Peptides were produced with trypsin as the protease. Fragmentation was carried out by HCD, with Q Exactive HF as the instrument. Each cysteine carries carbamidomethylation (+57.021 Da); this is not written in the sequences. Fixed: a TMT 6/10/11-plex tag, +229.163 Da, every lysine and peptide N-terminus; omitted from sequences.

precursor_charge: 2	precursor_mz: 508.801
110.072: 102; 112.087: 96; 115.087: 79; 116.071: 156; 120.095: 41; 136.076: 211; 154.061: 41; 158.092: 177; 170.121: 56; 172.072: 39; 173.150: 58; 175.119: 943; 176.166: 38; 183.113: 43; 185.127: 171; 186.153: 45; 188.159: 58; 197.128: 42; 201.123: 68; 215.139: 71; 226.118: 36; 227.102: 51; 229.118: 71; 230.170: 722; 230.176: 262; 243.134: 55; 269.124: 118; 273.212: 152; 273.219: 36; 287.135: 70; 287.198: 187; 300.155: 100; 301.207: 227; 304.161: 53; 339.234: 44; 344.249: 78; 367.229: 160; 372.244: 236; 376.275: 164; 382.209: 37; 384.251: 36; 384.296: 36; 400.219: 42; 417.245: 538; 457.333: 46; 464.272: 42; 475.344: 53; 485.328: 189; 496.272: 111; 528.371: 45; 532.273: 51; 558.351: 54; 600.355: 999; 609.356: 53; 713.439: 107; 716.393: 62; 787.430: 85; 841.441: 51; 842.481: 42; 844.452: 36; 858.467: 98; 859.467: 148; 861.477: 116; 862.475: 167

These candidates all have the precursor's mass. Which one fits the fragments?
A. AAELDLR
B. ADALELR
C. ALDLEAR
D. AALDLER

Answer: D
Matches among the b and y ions: 5 for A, 6 for B, 4 for C and 11 for D.

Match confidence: near certain
Labelled peaks: 600.355: b4, 175.119: y1, 230.170: tag ion, 417.245: y3, 372.244: b2, 301.207: b1, 485.328: b3, 158.092: y1-17, 185.127: int(AL), 273.212: a1, 713.439: b5, 300.155: int(ALD), 112.087: immonium R-17, 344.249: a2, 229.118: int(LD), 215.139: int(LE-28), 287.135: y2-17, 201.123: int(LD-28), 716.393: y6, 243.134: int(LE), 304.161: y2, 532.273: y4, 457.333: a3, 842.481: b6, 400.219: y3-17